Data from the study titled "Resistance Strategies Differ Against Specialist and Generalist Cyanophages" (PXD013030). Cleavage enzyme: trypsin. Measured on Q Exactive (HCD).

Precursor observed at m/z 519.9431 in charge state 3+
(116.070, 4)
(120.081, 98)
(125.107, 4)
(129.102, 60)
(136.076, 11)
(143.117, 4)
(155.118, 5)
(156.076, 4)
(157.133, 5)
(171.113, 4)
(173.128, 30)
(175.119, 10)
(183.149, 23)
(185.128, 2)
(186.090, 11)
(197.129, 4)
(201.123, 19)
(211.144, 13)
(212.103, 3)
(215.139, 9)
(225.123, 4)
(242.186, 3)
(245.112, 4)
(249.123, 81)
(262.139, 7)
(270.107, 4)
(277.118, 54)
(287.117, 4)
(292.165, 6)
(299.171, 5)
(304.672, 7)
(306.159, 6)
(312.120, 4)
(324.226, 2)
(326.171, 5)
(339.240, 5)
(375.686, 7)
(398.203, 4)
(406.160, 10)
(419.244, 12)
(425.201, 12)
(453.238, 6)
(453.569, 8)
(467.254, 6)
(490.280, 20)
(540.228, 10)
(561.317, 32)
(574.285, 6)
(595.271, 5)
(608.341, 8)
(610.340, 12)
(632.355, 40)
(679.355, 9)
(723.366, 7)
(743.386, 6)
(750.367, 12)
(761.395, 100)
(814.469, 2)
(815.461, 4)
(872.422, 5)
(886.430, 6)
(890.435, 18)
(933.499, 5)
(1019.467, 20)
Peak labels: y2 +KD = 262.139; y3 +Y = 425.201; y4 +D = 540.228; y6 +PI = 750.367; y6(2+) = 375.686; y9 +PGD = 1019.467; y10(2+) +K = 574.285; y12(2+) +PI = 679.355; y12(3+) = 453.238; b2 +LS = 201.123; y2-NH3 = 245.112; a2 = 173.128; imm(Y) = 136.076; y12(3+) isotope = 453.569
Leading candidate: LSPIKPGDPIDYKD
Assignment confidence: fairly confident, 95%
Lower-ranked matches: none close
Mods: none | Mass error: -0.7 ppm | Bond coverage: 7 of 13 | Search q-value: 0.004 | Measured neutral mass: 1556.807 Da | Cleavage: one end was not made by the enzyme